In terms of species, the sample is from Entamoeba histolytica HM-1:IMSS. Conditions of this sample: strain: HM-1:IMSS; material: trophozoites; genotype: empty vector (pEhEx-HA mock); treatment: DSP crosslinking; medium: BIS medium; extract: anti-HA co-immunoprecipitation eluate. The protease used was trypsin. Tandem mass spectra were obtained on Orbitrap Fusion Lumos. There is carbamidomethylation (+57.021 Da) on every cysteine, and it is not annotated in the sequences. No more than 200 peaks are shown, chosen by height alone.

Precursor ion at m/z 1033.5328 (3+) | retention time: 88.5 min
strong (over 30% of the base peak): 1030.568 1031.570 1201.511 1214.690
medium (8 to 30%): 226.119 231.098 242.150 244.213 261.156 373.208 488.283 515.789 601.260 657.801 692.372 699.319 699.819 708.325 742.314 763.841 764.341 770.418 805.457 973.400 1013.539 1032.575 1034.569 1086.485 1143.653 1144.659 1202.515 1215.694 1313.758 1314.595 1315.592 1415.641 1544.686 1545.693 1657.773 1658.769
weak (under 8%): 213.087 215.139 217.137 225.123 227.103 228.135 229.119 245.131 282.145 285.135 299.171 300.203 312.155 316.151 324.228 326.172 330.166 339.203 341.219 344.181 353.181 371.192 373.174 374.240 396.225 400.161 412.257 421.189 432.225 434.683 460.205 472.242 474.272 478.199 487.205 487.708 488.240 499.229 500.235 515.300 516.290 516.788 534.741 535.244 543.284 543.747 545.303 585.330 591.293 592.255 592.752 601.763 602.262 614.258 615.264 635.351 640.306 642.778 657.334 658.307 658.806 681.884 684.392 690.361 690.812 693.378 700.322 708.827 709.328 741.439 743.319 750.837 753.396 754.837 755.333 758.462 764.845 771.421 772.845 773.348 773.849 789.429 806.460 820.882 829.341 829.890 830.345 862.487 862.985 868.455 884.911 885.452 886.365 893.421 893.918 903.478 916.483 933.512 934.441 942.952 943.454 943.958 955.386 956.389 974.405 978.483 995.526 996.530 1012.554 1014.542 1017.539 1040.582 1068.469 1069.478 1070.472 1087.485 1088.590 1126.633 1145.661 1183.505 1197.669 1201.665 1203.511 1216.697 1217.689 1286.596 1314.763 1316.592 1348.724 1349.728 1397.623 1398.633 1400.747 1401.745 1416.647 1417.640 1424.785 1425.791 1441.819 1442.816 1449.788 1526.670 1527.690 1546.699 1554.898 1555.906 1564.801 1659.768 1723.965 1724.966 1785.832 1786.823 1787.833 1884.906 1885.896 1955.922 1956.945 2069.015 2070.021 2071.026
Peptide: HFDVDQSGSLDITELQVALPQLGFNLNK
Certainty: 99%
Close rivals: none in contention
Error: +1.5 ppm
Share of listed intensity explained: 83%
Fragment annotation: y9 = 1030.568 | y9 M+1 = 1031.570 | b11 = 1201.511 | y11 = 1214.690 | b12 = 1314.595 | b14 = 1544.686 | y11 M+1 = 1215.694 | b11 M+1 = 1202.515 | b13-H2O++ = 699.319 | y10 = 1143.653 | b14-H2O++ = 763.841 | y6 = 692.372 | b14-H2O++ M+1 = 764.341 | b14 M+1 = 1545.693 | b13-H2O++ M+1 = 699.819 | b12 M+1 = 1315.592 | b6 = 742.314 | internal-LQ = 242.150 | y7 = 805.457 | internal-PQ = 226.119 | internal-TE = 231.098 | b10 = 1086.485 | y12 = 1313.758 | y9 M+2 = 1032.575 | y9-NH3 = 1013.539 | y4 = 488.283 | y10 M+1 = 1144.659 | b15 = 1657.773 | b11++ = 601.260 | b15 M+1 = 1658.769 | b13++ = 708.325 | y2 = 261.156 | b12++ = 657.801 | y9++ = 515.789 | b13 = 1415.641 | b9 = 973.400 | b17++ = 942.952 | b10 M+1 = 1087.485 | b12 M+2 = 1316.592 | b13++ M+1 = 708.827 | b5 = 614.258 | b11++ M+1 = 601.763 | internal-LPQ = 339.203 | b14++ M+1 = 773.348 | b10-H2O = 1068.469 | y12 M+1 = 1314.763 | b14++ = 772.845 | internal-DIT-H2O = 312.155 | b7 = 829.341 | internal-QV = 228.135 | b13-H2O++ M+2 = 700.322 | b4 = 499.229 | b17++ M+1 = 943.454 | b13 M+1 = 1416.647 | internal-ITE = 344.181 | b10-H2O++ = 534.741 | b13-H2O = 1397.623 | y13 = 1441.819 | y7 M+1 = 806.460 | internal-PQLGFN = 657.334 | b14 M+2 = 1546.699 | b11 M+2 = 1203.511 | internal-QVA = 299.171 | y10 M+2 = 1145.661 | b16 M+1 = 1786.823 | b9-H2O = 955.386 | y6 M+1 = 693.378 | b8 = 886.365 | y9-NH3 M+1 = 1014.542 | b19 M+1 = 2070.021 | y8 = 933.512 | b2 = 285.135 | internal-LD = 229.119 | y9++ M+1 = 516.290 | b17++ M+2 = 943.958 | y5 = 635.351 | y11 M+2 = 1216.697 | y8-NH3 = 916.483 | internal-TE-H2O = 213.087 | internal-TELQ = 472.242 | internal-ELQ = 371.192 | b13-H2O M+1 = 1398.633 | b6 M+1 = 743.319 | b11-H2O++ = 592.255 | b11-H2O++ M+1 = 592.752 | b16 = 1785.832 | b12++ M+1 = 658.307 | b19 = 2069.015 | b9 M+1 = 974.405 | internal-LQV = 341.219 | b14-H2O++ M+2 = 764.845 | y13 M+1 = 1442.816 | internal-IT = 215.139 | b14-H2O = 1526.670 | y13-NH3 = 1424.785 | b16 M+2 = 1787.833 | b15 M+2 = 1659.768 | internal-GSLD = 373.174 | internal-SLD = 316.151 | internal-LQVA = 412.257 | b9++ = 487.205 | b3 = 400.161 | internal-DIT = 330.166 | b18 = 1955.922 | b11-H2O = 1183.505 | b16-NH3++ = 884.911 | y14 = 1554.898 | b10++ = 543.747 | y3 = 374.240 | b19 M+2 = 2071.026 | b5 M+1 = 615.264 | b15-NH3++ = 820.882 | b9-H2O++ = 478.199 | internal-ELQ-H2O = 353.181 | b13++ M+2 = 709.328 | y11-NH3 = 1197.669 | b11++ M+2 = 602.262 | internal-PQLG = 396.225 | b9-H2O M+1 = 956.389 | b9++ M+1 = 487.708 | y9++ M+2 = 516.788 | b10-H2O M+1 = 1069.478 | internal-ITE-H2O = 326.172 | b8-H2O++ = 434.683 | y13-NH3 M+1 = 1425.791 | b4 M+1 = 500.235 | b14++ M+2 = 773.849 | b10-H2O++ M+1 = 535.244 | b13 M+2 = 1417.640 | y14 M+1 = 1555.906 | internal-LGFN = 432.225 | b16++ M+1 = 893.918 | b17-NH3++ = 934.441 | a12 = 1286.596 | b10-H2O M+2 = 1070.472 | b17 = 1884.906 | b16++ = 893.421 | b12++ M+2 = 658.806 | b7 M+1 = 830.345 | y10-NH3 = 1126.633 | b17 M+1 = 1885.896